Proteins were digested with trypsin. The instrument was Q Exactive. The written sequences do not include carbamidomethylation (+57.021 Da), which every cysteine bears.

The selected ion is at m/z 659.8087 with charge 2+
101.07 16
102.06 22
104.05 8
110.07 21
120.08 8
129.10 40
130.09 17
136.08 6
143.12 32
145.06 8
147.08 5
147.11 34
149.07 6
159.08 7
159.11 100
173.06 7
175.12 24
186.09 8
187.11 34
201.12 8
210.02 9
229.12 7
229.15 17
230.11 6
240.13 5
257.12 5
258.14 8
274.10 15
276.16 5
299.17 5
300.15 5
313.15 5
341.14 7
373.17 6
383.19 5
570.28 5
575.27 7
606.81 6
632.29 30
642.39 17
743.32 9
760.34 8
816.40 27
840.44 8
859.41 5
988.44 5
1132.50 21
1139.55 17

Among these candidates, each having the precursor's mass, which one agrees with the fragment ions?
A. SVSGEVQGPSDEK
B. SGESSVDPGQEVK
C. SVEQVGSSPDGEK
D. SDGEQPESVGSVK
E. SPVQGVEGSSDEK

Candidate A: SVSGEVQGPSDEK.

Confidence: 99%
What each peak is: a2 = 159.11; y1-H2O = 129.10; y1 = 147.11; b2 = 187.11; y6 = 632.29; imm. E = 102.06; y11 = 1132.50; y1-NH3 = 130.09; imm. Q = 101.07; int. SGE = 274.10; y7-NH3 = 743.32; int. QG = 186.09; int. EV-CO = 201.12; int. SG = 145.06; y2-H2O = 258.14; y7 = 760.34; y5 = 575.27; int. EV = 229.12; y3-H2O = 373.17; b4-H2O = 313.15; y9 = 988.44; y8 = 859.41; y2 = 276.16